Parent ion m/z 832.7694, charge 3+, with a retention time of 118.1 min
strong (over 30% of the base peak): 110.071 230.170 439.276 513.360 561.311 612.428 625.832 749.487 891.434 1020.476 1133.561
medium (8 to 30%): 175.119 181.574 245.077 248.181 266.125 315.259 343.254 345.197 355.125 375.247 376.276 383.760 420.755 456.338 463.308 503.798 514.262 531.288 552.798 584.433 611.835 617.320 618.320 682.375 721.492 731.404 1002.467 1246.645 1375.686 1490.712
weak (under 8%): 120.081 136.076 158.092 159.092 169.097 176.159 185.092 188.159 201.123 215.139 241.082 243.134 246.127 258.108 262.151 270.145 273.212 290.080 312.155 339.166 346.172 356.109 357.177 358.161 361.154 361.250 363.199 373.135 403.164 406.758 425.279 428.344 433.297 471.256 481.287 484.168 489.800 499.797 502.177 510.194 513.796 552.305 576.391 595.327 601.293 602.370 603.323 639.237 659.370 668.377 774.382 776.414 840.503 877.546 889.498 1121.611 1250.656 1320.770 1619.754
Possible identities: {"[+229.1629]-IIGVHQEDELLEC[+57.0215]LSPATSR": "near certain"}
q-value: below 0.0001; Species: Mus musculus; Observed mass: 2495.286 Da; Stretches of unproven order: P16-A17
Interpreted peaks:
110.071  H immonium
158.092  y1-NH3
169.097  internal-PA
175.119  y1
185.092  internal-SP
201.123  internal-LS
215.139  internal-EL-CO
230.170  cleaved tag
243.134  internal-EL
245.077  internal-ED
258.108  internal-QE
262.151  y2
266.125  internal-HQ
270.145  internal-PAT
290.080  internal-EC[+57.0215]
315.259  a1
343.254  b1
346.172  y3-NH3
355.125  internal-QED-H2O
357.177  internal-SPAT
358.161  internal-DEL
361.154  internal-C[+57.0215]LS
363.199  y3
373.135  internal-QED
375.247  b5++
403.164  internal-LEC[+57.0215]
428.344  a2
439.276  b6++
456.338  b2
502.177  internal-QEDE
503.798  b7++
510.194  internal-HQED
513.360  b3
514.262  y5-NH3
531.288  y5
552.305  b8-H2O++
552.798  b8-NH3++
561.311  b8++
584.433  a4
601.293  y6-NH3
612.428  b4
617.320  b9-NH3++
618.320  y6
625.832  b9++
682.375  b10++
721.492  a5
731.404  y7
749.487  b5
877.546  b6
891.434  y8
1002.467  y9-H2O
1020.476  y9
1121.611  b8
1133.561  y10
1246.645  y11
1250.656  b9
1375.686  y12
1490.712  y13
1619.754  y14

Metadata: This sample is of Mus musculus origin. Recorded for this sample: strain: C57BL/6J background; material: hippocampus; time: postnatal day 20; extract: total proteome (phospho-enrichment flow-through), high-pH reversed-phase fraction; tmt mix: 5 control and 5 Ndr1/2 double knockout hippocampi; fraction: high-pH fraction 4. Proteins were proteolysed with trypsin. Mass spectrometer Orbitrap Eclipse, fragmentation HCD.